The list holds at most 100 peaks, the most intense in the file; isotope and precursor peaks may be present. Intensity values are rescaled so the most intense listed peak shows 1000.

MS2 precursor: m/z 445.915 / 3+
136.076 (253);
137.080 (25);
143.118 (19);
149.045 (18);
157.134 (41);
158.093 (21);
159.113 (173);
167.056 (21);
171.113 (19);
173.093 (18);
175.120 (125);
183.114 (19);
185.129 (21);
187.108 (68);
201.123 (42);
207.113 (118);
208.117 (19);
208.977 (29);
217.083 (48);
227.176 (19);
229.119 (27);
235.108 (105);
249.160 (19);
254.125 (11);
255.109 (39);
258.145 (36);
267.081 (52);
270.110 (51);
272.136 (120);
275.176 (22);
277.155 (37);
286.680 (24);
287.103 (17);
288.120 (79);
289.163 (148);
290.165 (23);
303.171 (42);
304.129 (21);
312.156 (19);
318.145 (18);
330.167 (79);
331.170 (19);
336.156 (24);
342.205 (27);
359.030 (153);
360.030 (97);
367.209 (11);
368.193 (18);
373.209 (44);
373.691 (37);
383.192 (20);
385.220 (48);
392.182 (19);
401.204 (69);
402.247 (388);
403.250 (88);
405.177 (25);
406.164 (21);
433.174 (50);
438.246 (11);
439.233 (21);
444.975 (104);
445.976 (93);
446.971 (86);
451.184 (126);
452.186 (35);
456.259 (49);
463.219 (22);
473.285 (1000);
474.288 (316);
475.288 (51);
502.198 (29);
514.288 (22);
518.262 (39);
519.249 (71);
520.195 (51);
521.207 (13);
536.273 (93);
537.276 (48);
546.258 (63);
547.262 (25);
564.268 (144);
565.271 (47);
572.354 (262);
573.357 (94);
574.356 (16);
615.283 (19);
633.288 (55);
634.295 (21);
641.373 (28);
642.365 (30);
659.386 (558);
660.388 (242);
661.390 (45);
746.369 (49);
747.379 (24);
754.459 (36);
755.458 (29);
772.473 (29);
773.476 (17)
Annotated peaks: 136.076: immonium Y, 137.080: immonium Y M+1, 143.118: internal VA-CO, 157.134: internal AL-CO, 158.093: y(1)-NH3, 159.113: internal SV-CO, 171.113: internal VA, 173.093: internal AT, 175.120: y(1), 183.114: internal LS-H2O, 185.129: internal AL, 187.108: internal SV, 201.123: internal LS, 207.113: a(2), 208.117: a(2) M+1, 217.083: internal TD, 227.176: internal LL, 229.119: internal DL, 235.108: b(2), 258.145: internal SVA, 270.110: internal ATD-H2O, 272.136: y(2)-NH3, 286.680: y(5)++, 288.120: internal ATD, 289.163: y(2), 290.165: y(2) M+1, 312.156: internal TDL-H2O, 318.145: b(3)-H2O, 330.167: internal TDL, 331.170: internal TDL M+1, 336.156: b(3), 342.205: internal DLL, 385.220: y(3)-NH3, 401.204: internal ATDL, 402.247: y(3), 403.250: y(3) M+1, 433.174: b(4)-H2O, 451.184: b(4), 452.186: b(4) M+1, 456.259: y(4)-NH3, 473.285: y(4), 474.288: y(4) M+1, 475.288: y(4) M+2, 536.273: a(5), 537.276: a(5) M+1, 546.258: b(5)-H2O, 547.262: b(5)-H2O M+1, 564.268: b(5), 565.271: b(5) M+1, 572.354: y(5), 573.357: y(5) M+1, 574.356: y(5) M+2, 641.373: y(6)-H2O, 642.365: y(6)-NH3, 659.386: y(6), 660.388: y(6) M+1, 661.390: y(6) M+2, 746.369: b(7)-H2O, 747.379: b(7)-H2O M+1, 754.459: y(7)-H2O, 755.458: y(7)-H2O M+1, 772.473: y(7), 773.476: y(7) M+1
ID: YATDLLSVALNR
P(correct): 99%
Not ruled out: none
PTMs: none
Monoisotopic mass: 1334.7194 Da
Explained intensity: 81%
Taxon: Homo sapiens
Observed mass: 1334.723 Da

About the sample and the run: The sample originates from Homo sapiens. The proteins were cleaved with trypsin. Fragmented by HCD.